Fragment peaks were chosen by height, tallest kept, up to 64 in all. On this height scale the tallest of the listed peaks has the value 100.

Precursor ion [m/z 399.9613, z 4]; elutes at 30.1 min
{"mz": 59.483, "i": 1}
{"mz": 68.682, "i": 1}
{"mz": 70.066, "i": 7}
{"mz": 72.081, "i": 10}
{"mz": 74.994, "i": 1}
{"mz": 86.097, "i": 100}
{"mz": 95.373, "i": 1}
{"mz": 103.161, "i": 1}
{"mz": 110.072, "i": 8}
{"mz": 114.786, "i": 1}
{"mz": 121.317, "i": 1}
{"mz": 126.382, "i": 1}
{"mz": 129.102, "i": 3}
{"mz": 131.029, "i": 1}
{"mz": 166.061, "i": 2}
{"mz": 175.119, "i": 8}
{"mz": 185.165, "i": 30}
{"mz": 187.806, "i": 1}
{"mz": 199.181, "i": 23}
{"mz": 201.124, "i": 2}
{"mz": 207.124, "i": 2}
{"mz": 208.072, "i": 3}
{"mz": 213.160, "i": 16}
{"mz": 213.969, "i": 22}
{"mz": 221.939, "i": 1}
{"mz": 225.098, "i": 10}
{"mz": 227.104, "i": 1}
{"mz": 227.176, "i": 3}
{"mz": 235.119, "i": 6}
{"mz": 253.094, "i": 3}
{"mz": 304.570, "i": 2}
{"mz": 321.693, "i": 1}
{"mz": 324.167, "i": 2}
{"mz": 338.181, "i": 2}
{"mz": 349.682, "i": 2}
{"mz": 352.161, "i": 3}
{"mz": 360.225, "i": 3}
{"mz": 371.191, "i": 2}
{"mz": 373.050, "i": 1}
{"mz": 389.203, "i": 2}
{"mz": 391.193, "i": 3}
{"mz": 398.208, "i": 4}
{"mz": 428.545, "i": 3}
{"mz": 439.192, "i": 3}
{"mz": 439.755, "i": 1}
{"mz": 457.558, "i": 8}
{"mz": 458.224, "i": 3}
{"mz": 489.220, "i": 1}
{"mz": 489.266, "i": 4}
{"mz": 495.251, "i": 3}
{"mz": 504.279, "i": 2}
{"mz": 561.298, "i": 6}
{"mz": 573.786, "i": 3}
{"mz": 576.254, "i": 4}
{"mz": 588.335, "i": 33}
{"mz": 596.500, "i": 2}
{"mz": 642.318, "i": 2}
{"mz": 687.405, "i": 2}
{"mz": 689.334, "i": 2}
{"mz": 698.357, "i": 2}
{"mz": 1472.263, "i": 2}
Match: LISHVDHPHGLTDR, 0.99
Mods: none | Theoretical neutral mass: 1595.8168 Da | Share of listed intensity explained: 61% | Taxon: Cryptococcus neoformans | Neutral mass: 1595.816 Da
Marked peaks:
  175.119 y1
  391.193 y3
  504.279 y4
  561.298 y5
  698.357 y6
  349.682 y6^2+
  398.208 y7^2+
  573.786 y10^2+
  642.318 y11^2+
  428.545 y11^3+
  457.558 y12^3+
  495.251 y13^3+
  227.176 b2
  389.203 y7-18^2+
  458.224 y8-17^2+
  199.181 a2
  201.124 int. IS
  207.124 int. HP-28
  225.098 int. SH
  235.119 int. HP
  253.094 int. DH
  324.167 int. SHV
  338.181 int. ISH
  352.161 int. HVD
  439.192 int. SHVD
  489.220 int. HVDH
  70.066 Imm-P
  72.081 Imm-V
  86.097 Imm-L/I
  110.072 Imm-H
Probable co-eluting peptide: LVVEAAAK (2+), giving b2 213.160, y4 360.225, y5 489.266, y6 588.335, y7 687.405

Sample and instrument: In terms of species, the sample is from Cryptococcus neoformans VNI. Conditions of this sample: strain: clinical isolate 2807 (VNI); material: cytoplasmic protein extract of yeast cells; medium: minimal medium. The peptides result from digestion with trypsin. Spectra were acquired on Q Exactive HF.